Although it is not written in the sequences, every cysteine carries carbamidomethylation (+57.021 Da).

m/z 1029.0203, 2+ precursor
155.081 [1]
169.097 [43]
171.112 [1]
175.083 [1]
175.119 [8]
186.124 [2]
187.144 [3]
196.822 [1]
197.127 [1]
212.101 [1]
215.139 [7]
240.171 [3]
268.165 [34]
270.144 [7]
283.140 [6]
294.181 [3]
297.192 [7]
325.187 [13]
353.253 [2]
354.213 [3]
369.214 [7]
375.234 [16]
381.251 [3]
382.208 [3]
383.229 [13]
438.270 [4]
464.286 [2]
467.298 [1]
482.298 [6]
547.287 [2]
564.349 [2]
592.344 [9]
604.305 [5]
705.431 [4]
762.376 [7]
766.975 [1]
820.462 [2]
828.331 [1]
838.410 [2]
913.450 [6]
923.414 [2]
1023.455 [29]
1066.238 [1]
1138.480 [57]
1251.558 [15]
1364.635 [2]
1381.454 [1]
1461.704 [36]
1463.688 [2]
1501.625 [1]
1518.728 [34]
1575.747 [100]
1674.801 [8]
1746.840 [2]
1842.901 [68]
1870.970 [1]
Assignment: ITPAVGGPLIDTCGTGGDSIR [99%]
Mods: only the fixed ones
Formula: C86H145N25O31S
Calculated mass: 2056.0259 Da
Explained intensity: 90%
Cleavages seen: 14 of 20
Source protein: Anthranilate phosphoribosyltransferase (trpD, A0A060HDD1)
Taxon: Nitrososphaera viennensis
Neutral mass: 2056.026 Da
Assignments:
mz,ion
175.119,y1
375.234,y3
547.287,y5
604.305,y6
762.376,y8
1023.455,y10
1138.480,y11
1251.558,y12
1364.635,y13
1461.704,y14
1518.728,y15
1575.747,y16
1674.801,y17
1842.901,y19
215.139,b2
383.229,b4
482.298,b5
913.450,y19-NH3^2
197.127,b2-H2O
294.181,b3-H2O
464.286,b5-H2O
187.144,a2
155.081,internal GP
169.097,internal PA
171.112,internal AV
212.101,internal GGP
268.165,internal PAV
270.144,internal TPA
325.187,internal PAVG
369.214,internal TPAV
381.251,internal GPLI
382.208,internal PAVGG

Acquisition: This sample is of Nitrososphaera viennensis EN76 origin. Sample conditions: strain: EN76; material: cells; treatment: copper limitation (TETA chelator); time: 13 days; extract: TRIzol protein extract. Protein digestion was performed with trypsin. The measurements were made on Q Exactive Plus. Fragment peaks have been charge-reduced to 1+ wherever their charge could be determined.